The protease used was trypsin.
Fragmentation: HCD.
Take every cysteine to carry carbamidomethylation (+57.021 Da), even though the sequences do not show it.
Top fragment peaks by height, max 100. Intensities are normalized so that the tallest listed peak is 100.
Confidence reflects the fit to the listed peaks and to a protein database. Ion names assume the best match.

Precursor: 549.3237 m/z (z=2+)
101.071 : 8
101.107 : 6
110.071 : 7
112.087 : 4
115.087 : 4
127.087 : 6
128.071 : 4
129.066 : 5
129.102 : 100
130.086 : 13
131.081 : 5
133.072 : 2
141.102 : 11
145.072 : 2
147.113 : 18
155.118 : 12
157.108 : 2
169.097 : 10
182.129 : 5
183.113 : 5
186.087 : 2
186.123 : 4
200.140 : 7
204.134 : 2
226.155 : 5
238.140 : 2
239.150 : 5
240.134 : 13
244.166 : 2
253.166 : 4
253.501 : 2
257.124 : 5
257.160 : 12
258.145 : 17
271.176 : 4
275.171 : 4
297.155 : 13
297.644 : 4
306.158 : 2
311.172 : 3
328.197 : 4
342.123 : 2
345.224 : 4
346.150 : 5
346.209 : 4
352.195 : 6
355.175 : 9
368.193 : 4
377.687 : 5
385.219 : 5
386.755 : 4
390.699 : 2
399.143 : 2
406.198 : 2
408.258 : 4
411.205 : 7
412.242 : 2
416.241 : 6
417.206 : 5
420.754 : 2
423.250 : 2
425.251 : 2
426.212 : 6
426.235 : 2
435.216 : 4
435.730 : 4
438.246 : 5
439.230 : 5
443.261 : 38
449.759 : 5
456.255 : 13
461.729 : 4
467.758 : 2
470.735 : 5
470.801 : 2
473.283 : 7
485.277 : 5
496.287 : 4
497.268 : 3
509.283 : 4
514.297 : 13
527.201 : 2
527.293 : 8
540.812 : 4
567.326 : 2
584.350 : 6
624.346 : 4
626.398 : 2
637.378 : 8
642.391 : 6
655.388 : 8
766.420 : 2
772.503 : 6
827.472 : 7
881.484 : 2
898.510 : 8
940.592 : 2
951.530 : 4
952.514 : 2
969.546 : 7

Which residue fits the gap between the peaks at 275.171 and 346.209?
The gap equals 71.038 and corresponds to alanine (A), which has a residue mass of 71.037.

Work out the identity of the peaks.
147.113 -> y(1) +K, 275.171 -> y(2) +Q, 346.209 -> y(3) +A, 443.261 -> y(4) +P, 514.297 -> y(5) +A, 642.391 -> y(6) +K, 827.472 -> y(8) +GQ, 898.510 -> y(9) +A, 449.759 -> y(9)++, 969.546 -> y(10) +A, 485.277 -> y(10)++, 200.140 -> b(2) +KA, 271.176 -> b(3) +A, 328.197 -> b(4) +G, 456.255 -> b(5) +Q, 584.350 -> b(6) +K, 655.388 -> b(7) +A, 412.242 -> b(9)++ +PA, 951.530 -> b(10) +Q, 129.102 -> y(1)-H2O, 130.086 -> y(1)-NH3, 257.160 -> y(2)-H2O, 258.145 -> y(2)-NH3, 425.251 -> y(4)-H2O, 426.235 -> y(4)-NH3, 497.268 -> y(5)-NH3, 881.484 -> y(9)-NH3, 952.514 -> y(10)-NH3, 182.129 -> b(2)-H2O, 183.113 -> b(2)-NH3, 253.166 -> b(3)-H2O, 311.172 -> b(4)-NH3, 438.246 -> b(5)-H2O, 439.230 -> b(5)-NH3, 567.326 -> b(6)-NH3, 637.378 -> b(7)-H2O, 467.758 -> b(10)-NH3++, 101.107 -> a(1), 540.812 -> parent-NH3++, 240.134 -> internal APA, 257.124 -> internal AGQ, 297.155 -> internal PAQ, 368.193 -> internal APAQ, 385.219 -> internal AGQK, 101.071 -> imm Q

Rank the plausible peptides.
KAAGQKAPAQK
Certainty: 99%

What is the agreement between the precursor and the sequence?
Error -2.2 ppm vs. calculated m/z 549.3249.

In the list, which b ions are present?
b2, b3, b4, b5, b6, b7, b9 and b10.

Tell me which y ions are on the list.
y1, y2, y3, y4, y5, y6, y8, y9 and y10.